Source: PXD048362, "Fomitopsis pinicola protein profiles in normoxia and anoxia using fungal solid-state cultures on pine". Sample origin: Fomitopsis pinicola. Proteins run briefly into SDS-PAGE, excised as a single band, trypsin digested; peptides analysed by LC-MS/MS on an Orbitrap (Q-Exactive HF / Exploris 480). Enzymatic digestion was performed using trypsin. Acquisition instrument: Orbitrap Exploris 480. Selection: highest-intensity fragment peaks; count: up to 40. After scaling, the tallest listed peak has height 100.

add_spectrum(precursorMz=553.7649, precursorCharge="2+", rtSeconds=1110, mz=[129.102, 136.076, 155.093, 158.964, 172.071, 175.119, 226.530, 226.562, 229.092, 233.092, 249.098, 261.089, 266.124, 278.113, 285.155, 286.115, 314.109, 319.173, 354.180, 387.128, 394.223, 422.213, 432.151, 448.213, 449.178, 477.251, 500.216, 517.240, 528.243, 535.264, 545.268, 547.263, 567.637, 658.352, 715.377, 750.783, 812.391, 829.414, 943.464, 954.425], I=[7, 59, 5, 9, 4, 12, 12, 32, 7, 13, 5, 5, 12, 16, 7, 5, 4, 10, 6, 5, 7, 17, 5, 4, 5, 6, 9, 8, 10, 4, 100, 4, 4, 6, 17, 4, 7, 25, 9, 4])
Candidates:
1. YNNGIPEGSR | almost certain
Modified residues: none; Precursor error: +0.0 ppm; Intensity explained: 64%; Bonds covered: 8 of 9; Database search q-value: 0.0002; Measured neutral mass: 1105.515 Da; Order taken from the database: G8-S9
Fragment annotation: y5 545.27, immonium Y 136.08, y8 829.41, y7 715.38, b2 278.11, y1 175.12, y3 319.17, y5-NH3 528.24, y9 943.46, int. NN 229.09, y8-NH3 812.39, int. NGI 285.16, y6 658.35, b4 449.18, int. NNG 286.12, b4-NH3 432.15, b2-NH3 261.09, int. NG 172.07, y4 448.21